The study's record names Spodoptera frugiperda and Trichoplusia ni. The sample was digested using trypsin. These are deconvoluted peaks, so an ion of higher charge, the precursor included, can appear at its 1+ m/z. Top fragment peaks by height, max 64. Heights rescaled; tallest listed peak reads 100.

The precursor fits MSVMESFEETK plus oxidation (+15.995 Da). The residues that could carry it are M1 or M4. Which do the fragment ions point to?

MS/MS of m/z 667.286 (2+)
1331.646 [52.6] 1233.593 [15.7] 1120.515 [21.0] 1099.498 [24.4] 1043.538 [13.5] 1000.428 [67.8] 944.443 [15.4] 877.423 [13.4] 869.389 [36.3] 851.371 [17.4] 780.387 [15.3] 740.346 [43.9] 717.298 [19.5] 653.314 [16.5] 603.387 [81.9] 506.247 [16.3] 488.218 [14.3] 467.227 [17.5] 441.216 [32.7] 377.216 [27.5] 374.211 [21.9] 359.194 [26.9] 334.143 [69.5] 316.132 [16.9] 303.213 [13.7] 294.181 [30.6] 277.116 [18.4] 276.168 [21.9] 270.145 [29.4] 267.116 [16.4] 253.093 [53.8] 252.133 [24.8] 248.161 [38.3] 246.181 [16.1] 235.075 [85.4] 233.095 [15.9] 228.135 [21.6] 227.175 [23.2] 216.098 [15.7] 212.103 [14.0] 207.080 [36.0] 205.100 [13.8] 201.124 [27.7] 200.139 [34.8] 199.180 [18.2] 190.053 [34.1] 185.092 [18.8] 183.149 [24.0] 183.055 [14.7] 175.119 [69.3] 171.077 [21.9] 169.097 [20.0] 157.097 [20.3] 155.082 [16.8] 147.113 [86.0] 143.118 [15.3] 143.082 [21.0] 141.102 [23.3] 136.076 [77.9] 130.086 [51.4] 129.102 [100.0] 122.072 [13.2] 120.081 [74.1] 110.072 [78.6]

The peptide is M[Oxidation]SVMESFEETK; the site is M1. Evidence: b2 at 235.075, b3 at 334.143 and y8 at 1000.428. Fits M1. Does not fit M4.

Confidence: secure
Fragment ions: 147.113 y1; 248.161 y2; 506.247 y4; 653.314 y5; 740.346 y6; 869.389 y7; 1000.428 y8; 1099.498 y9; 235.075 b2; 334.143 b3; 129.102 y1-H2O; 130.086 y1-NH3; 359.194 y3-H2O; 851.371 y7-H2O; 171.077 b2-CH4SO; 270.145 b3-CH4SO; 316.132 b3-H2O; 207.080 a2; 120.081 imm F